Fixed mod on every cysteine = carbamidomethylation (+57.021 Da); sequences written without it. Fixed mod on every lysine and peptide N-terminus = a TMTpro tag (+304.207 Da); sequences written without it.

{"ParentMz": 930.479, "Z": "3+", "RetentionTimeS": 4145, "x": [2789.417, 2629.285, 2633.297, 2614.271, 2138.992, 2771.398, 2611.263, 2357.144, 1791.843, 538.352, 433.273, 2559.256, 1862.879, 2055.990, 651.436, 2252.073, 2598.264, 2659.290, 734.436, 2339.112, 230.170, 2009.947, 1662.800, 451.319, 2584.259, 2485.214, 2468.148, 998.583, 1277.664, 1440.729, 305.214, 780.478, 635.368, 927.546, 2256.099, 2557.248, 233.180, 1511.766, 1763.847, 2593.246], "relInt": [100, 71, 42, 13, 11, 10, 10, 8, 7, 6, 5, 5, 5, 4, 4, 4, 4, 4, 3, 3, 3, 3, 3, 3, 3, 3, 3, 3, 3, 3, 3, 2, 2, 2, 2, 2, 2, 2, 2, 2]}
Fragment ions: 2789.42 [precursor]; 2138.99 [b16]; 2357.14 [y18]; 1791.84 [b13]; 538.35 [y2]; 433.27 [b1]; 1862.88 [b14]; 2055.99 [y15]; 651.44 [y3]; 2252.07 [b17]; 734.44 [b4]; 2339.11 [b18]; 2009.95 [b15]; 451.32 [y1]; 998.58 [y6]; 1277.66 [y8]; 1440.73 [y9]; 305.21 [cleaved tag]; 780.48 [y4]; 635.37 [b3]; 927.55 [y5]; 2256.10 [y17]; 1511.77 [y10]; 1763.85 [a13]
Putative peptide: QTTVSNSQQAYQEAFEISK and a sodium ion in place of a proton (+21.982 Da), position not fixed by the fragments 0.90
From protein: 14-3-3 protein beta/alpha (Ywhab, P35213) | Residues: 141-159 | Protein's organism: Rattus norvegicus

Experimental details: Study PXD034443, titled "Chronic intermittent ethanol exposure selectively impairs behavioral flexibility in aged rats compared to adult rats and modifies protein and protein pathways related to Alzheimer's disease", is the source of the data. The sample was sourced from Rattus norvegicus. Sample details: material: hippocampus; time: aged (70 weeks old at start); tmt mix: ethanol gavage and water gavage rats; fraction: 22. enzyme=trypsin. The instrument in this experiment was Q Exactive HF.